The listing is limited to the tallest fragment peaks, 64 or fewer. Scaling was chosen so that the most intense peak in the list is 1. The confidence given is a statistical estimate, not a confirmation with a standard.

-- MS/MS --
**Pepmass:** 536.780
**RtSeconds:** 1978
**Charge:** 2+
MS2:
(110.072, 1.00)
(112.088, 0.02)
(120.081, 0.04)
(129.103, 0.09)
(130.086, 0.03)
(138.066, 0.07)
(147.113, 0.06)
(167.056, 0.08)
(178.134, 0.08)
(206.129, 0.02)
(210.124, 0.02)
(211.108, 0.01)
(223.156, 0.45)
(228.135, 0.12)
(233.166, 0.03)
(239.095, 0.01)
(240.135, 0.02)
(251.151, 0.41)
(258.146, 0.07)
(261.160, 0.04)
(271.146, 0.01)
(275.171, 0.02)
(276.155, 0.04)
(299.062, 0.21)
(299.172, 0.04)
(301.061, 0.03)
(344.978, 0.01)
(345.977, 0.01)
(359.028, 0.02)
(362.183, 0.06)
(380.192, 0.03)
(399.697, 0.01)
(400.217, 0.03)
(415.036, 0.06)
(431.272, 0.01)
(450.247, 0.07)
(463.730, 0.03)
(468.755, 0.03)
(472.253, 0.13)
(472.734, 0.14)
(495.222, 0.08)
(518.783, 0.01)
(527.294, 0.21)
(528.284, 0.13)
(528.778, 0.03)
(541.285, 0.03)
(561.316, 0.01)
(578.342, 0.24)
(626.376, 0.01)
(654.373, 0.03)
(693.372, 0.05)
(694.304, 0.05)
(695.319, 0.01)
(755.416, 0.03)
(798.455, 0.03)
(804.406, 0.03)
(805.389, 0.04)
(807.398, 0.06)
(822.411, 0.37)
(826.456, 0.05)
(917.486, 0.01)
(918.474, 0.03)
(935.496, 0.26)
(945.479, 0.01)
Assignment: HLEDFRQK
Match probability: 0.99
Other possibilities: nothing close
Explained intensity: 63%; Bonds covered: 7 of 7; Protein: Rho guanine nucleotide exchange factor 12 (ARHGEF12, Q9NZN5)
What each peak is: y1 at 147.113, y2 at 275.171, y3 at 431.272, y4 at 578.342, y5 at 693.372, y6 at 822.411, y7 at 935.496, b2 at 251.151, b3 at 380.192, b4 at 495.222, b6++ at 399.697, b7++ at 463.730, y1-H2O at 129.103, y1-NH3 at 130.086, y2-NH3 at 258.146, y4-NH3 at 561.316, y6-H2O at 804.406, y6-NH3 at 805.389, y7-H2O at 917.486, y7-NH3 at 918.474, b3-H2O at 362.183, a2 at 223.156, imm H at 110.072, imm R-NH3 at 112.088, imm F at 120.081

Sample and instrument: This one is from Homo sapiens. Sample conditions: material: cells; extract: HLA class I bound peptides (immunoprecipitation); fraction: SCX fraction 3. Fragmentation = HCD.